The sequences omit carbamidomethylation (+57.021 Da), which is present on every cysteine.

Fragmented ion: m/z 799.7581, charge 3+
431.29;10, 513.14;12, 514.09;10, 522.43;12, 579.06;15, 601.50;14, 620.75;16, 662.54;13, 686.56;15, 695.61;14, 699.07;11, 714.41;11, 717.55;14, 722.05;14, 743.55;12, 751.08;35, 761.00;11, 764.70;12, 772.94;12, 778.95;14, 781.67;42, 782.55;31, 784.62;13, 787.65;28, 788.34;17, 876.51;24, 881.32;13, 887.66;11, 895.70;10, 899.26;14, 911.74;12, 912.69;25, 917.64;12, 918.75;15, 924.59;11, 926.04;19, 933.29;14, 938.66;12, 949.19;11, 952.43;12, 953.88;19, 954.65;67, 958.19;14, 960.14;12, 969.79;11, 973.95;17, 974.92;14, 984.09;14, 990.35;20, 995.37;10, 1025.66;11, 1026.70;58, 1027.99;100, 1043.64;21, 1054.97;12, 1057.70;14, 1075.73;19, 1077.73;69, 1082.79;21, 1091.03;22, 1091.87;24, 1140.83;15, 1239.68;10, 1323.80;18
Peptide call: VVNENTAAIMLTNPNTLGIFEK[+8.0142], probability 90%
PTMs: a heavy SILAC label on K22 | Molecular formula: C99[13C]6H173N25[15N]2O34S | Matched intensity: 18% | Cleavages seen: 9 of 21 | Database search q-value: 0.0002 | Protein: Probable glycine dehydrogenase (decarboxylating) subunit 2 (gcvPB, A6QH79) | Organism: Staphylococcus aureus | Precursor neutral mass: 2396.252 Da | Stretches of unproven order: V1-I9, P14-T16, G18-I19, E21-K22
Peak identities: 1026.70 y9, 1043.64 b10, 1140.83 y10, 686.56 b13++, 579.06 b11++, 1057.70 b20++, 899.26 b17++, 984.09 b19++, 601.50 y5, 743.55 y13++, 1025.66 b10-H2O, 714.41 y6, 431.29 y3

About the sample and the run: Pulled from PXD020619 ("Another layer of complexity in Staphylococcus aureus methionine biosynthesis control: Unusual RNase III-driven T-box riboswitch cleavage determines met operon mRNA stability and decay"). The sample analysed here came from Staphylococcus aureus subsp. aureus str. Newman. The digestion used trypsin. Acquired with CID fragmentation. Fragment m/z values are accurate only to about 0.5.